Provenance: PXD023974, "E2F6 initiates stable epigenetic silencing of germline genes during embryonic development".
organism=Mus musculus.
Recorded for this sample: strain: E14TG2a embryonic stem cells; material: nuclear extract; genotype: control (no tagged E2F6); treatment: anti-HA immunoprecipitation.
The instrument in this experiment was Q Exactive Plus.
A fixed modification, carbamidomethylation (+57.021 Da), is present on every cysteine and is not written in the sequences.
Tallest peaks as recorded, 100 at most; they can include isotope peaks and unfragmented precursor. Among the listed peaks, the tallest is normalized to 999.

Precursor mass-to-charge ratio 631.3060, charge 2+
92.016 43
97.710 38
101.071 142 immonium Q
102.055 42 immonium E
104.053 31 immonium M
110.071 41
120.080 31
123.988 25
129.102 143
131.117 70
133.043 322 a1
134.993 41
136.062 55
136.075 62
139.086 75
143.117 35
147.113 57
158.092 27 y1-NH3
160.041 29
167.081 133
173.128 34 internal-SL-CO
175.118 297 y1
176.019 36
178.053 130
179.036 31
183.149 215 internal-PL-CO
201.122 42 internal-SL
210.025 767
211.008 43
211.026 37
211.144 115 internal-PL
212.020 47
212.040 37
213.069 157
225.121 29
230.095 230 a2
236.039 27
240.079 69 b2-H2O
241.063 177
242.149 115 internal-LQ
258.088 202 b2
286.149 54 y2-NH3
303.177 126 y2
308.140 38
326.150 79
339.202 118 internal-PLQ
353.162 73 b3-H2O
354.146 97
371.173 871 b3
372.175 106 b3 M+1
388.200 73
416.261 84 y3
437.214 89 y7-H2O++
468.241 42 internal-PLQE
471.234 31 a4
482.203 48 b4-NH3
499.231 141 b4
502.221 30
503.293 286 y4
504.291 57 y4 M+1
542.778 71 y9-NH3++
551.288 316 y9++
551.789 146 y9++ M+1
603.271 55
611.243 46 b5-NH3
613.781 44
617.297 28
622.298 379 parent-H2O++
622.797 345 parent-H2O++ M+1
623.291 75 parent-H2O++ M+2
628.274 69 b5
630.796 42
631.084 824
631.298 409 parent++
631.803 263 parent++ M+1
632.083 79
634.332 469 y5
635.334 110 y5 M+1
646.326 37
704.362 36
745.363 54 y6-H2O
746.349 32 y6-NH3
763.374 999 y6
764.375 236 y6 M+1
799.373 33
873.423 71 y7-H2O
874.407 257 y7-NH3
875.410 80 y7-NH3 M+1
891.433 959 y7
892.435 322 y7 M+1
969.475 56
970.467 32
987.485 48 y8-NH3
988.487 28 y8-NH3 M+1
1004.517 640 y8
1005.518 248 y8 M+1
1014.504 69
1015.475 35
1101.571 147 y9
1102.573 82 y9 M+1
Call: CPLQEMSLQR [high]
Modifications: only the fixed ones
Calculated monoisotopic mass: 1260.5955 Da
Precursor mass error: +1.6 ppm
Bond coverage: 9 of 9
Species: Mus musculus
Observed mass: 1260.597 Da